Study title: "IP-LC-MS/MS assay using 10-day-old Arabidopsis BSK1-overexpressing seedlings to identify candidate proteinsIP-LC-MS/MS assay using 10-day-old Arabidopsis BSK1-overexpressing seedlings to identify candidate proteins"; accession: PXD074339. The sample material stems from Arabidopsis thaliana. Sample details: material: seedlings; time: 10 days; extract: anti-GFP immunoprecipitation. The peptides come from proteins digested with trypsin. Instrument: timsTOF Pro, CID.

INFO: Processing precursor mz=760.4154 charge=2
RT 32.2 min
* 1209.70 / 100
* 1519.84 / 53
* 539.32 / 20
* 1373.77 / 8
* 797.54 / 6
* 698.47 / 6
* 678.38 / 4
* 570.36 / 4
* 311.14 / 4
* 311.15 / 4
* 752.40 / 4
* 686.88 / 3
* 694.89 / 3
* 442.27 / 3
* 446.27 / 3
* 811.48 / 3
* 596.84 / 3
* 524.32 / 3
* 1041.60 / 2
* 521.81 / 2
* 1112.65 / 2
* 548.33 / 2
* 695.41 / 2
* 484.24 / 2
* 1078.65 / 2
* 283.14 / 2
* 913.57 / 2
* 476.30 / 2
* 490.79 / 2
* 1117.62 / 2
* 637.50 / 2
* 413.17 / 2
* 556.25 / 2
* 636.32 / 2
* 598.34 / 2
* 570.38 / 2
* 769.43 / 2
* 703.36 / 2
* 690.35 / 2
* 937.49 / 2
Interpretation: FYPAEDVKKPLVN - very strong, 99%
PTMs: none
Theoretical neutral mass: 1518.8082 Da
Error: +5.3 ppm
Observed mass: 1518.816 Da
Assignments: 442.27 is y4+ | 570.36 is y5+ | 698.47 is y6+ | 797.54 is y7+ | 1041.60 is y9+ | 1112.65 is y10+ | 1209.70 is y11+ | 686.88 is y12++ | 311.14 is b2+ | 596.84 is y11-NH3++ | 678.38 is y12-NH3++ | 283.14 is a2+ | 1519.84 is prec+ | 413.17 is PAED internal